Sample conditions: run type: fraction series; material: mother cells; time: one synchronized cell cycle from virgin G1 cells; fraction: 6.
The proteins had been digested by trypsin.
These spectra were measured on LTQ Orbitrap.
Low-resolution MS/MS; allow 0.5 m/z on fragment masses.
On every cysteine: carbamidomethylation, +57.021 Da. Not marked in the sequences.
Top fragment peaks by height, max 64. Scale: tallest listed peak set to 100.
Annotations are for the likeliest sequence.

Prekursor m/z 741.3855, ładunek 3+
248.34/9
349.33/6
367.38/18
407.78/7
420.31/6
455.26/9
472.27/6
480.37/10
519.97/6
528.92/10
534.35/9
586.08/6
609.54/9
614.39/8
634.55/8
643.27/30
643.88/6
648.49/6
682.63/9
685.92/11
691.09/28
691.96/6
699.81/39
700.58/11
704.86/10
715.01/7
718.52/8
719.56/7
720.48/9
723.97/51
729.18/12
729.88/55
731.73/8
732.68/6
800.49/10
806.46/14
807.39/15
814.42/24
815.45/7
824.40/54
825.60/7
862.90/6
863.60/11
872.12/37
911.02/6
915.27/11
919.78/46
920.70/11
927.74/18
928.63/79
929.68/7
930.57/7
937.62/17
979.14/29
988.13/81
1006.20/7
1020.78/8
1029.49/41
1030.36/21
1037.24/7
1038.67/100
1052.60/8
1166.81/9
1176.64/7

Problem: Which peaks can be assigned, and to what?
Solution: 367.38 y3+ +LTK[Label:13C(6)], 480.37 y4+ +I, 609.54 y5+ +E, 824.40 y7+ +SQ, 937.62 y8+ +I, 1052.60 y9+ +D, 1166.81 y10+ +N, 648.49 y11++ +E, 704.86 y12++ +I, 614.39 b5+, 814.42 b7+ +TV, 407.78 b7++, 528.92 b9++ +IE, 586.08 b10++ +N, 643.27 b11++ +D, 699.81 b12++ +I, 807.39 b14++ +SQ, 872.12 b15++ +E, 928.63 b16++ +I, 349.33 y3-H2O+, 720.48 y6-NH3+, 806.46 y7-H2O+, 519.97 b9-H2O++, 634.55 b11-H2O++, 691.09 b12-H2O++, 862.90 b15-H2O++, 815.45 b7+ 13C

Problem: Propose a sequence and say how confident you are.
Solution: GHQYQTVIENDISQEILTK[Label:13C(6)] (firm)

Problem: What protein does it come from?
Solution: Cell division control protein 1 (CDC1, P40986), residues 286 to 304.

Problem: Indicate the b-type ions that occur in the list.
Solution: b5, b7, b9, b10, b11, b12, b14, b15 and b16.